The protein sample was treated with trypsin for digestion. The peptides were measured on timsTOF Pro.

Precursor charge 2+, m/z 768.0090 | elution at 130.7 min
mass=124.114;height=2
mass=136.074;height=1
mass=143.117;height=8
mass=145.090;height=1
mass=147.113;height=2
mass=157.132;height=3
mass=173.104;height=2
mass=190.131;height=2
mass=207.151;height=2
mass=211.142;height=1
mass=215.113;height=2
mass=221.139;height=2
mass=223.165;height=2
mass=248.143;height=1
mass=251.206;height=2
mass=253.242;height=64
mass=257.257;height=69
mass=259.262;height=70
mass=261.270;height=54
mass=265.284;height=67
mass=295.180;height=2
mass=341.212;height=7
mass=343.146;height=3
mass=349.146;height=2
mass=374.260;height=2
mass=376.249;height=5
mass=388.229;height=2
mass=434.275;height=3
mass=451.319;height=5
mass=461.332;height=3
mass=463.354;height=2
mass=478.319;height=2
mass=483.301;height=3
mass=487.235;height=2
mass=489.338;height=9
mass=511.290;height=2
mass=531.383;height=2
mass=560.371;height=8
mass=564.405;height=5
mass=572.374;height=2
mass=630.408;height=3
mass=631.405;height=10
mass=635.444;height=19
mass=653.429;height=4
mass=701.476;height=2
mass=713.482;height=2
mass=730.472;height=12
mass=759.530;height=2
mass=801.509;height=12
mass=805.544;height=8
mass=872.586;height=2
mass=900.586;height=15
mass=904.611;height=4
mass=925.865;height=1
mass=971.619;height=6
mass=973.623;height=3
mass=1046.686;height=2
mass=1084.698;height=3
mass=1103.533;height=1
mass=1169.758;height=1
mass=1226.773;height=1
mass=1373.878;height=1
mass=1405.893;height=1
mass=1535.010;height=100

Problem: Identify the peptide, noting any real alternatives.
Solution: [TMTpro]-AIAAVAVALK[TMTpro], probability 99%

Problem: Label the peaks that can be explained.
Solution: 376.249 b1, 451.319 y1, 461.332 a2, 489.338 b2, 560.371 b3, 564.405 y2, 631.405 b4, 635.444 y3, 730.472 b5, 801.509 b6, 805.544 y5, 872.586 a7, 900.586 b7, 904.611 y6, 971.619 b8, 1046.686 y8, 1084.698 b9, 1535.010 p

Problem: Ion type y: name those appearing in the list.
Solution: y1, y2, y3, y5, y6 and y8.

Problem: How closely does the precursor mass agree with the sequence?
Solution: Against the calculated m/z of 768.0124, the error is -4.5 ppm.

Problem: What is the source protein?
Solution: Serine hydroxymethyltransferase (Shmt2, G3HW36), residues 331 to 340; it is shared, with other genes numbering 1.